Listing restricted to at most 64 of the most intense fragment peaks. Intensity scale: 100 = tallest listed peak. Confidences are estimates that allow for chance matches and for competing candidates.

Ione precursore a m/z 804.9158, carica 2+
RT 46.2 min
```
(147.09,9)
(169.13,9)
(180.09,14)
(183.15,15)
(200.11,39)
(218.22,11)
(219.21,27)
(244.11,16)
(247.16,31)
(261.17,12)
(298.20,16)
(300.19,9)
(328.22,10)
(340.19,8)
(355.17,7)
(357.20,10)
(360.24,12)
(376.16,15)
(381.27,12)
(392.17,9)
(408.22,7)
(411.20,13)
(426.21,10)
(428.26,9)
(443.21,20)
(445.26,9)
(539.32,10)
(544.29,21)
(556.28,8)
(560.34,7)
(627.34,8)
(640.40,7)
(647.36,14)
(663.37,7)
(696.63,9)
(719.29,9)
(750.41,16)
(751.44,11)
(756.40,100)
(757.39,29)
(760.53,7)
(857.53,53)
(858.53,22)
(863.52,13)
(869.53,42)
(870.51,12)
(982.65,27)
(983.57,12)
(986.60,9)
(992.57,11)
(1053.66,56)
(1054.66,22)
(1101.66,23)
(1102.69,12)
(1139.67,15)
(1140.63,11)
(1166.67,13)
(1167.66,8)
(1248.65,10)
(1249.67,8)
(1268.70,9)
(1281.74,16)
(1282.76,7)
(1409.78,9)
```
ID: AQQDIALLPDYSFK (prob. 0.99)
Elemental formula: C74H113N17O23
Monoisotopic mass: 1607.8195 Da
Explained intensity: 51%
Bond coverage: 10 of 13
Organism: Ruminiclostridium cellulolyticum
Observed mass: 1607.817 Da
Order not fixed by the main ion series: A1-Q2, P9-D10, S12-F13
Labelled peaks: y6 (756.40); y9 (1053.66); y7 (869.53); b2 (200.11); y6 iso1 (757.39); y8 (982.65); y9 iso1 (1054.66); y4 (544.29); b4 (443.21); y11 (1281.74); b2-NH3 (183.15); y10 (1166.67); y3 (381.27); y7 iso1 (870.51); y8 iso1 (983.57); b4-NH3 (426.21); b3 (328.22); b5-NH3 (539.32); a3 (300.19); y12 (1409.78); y1 (147.09); y10 iso1 (1167.66); b6 (627.34); b5 (556.28); y11 iso1 (1282.76); y13-H2O++ (760.53)

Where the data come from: Sample details: organism: Ruminiclostridium cellulolyticum + Desulfovibrio vulgaris + Methanospirillum hungatei + Methanosaeta concilii; strain: H10 + Hildenborough + JF-1 + GP6; material: cells (quad-culture cell pellet); medium: modified VM medium with 10 g/L cellulose. Digested with trypsin. The instrument was LTQ Orbitrap Elite, and the fragmentation method was HCD. Fragment m/z values are accurate only to about 0.5.